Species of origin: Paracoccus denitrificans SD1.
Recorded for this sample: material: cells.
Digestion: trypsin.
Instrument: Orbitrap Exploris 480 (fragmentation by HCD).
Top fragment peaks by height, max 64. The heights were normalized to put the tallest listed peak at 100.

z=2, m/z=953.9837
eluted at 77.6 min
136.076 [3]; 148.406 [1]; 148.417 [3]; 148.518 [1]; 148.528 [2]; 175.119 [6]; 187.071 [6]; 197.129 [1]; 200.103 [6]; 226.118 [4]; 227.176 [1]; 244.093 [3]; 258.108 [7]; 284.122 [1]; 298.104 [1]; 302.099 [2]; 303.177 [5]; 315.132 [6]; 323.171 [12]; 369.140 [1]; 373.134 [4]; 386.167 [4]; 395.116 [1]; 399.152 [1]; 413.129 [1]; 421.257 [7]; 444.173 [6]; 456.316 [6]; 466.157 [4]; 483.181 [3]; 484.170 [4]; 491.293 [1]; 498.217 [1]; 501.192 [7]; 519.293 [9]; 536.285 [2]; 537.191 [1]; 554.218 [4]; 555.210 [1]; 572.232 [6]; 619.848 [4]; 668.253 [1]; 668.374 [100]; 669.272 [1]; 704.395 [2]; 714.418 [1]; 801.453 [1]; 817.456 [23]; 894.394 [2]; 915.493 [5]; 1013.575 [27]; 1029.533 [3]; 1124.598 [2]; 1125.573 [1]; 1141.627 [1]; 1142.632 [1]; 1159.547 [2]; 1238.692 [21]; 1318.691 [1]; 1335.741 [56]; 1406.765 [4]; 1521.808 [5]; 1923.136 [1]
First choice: DAAQDAPPQPVPALDFVR [99%]
Modified residues: none | Precursor mass error: -3.0 ppm | Bond coverage: 12 of 17 | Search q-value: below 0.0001 | From protein: histidine kinase (Pden_1771, A1B2X4) | Protein's organism: Paracoccus denitrificans
Marked peaks:
y1 175.119
b2 187.071
internal PV 197.129
internal AQ 200.103
internal PQ 226.118
internal QD 244.093
b3 258.108
internal DAP 284.122
internal AQD 315.132
internal PPQ 323.171
b4-NH3 369.140
b4 386.167
y3 421.257
b5-H2O 483.181
b5-NH3 484.170
b5 501.192
internal PPQPV 519.293
y4 536.285
b6-H2O 554.218
b6-NH3 555.210
b6 572.232
y11++ 619.848
y12++ 668.374
y7 817.456
b9 894.394
y9 1013.575
y10-NH3 1124.598
y10 1141.627
y10 isotope 1142.632
y11 1238.692
y12 1335.741
y13 1406.765
y14 1521.808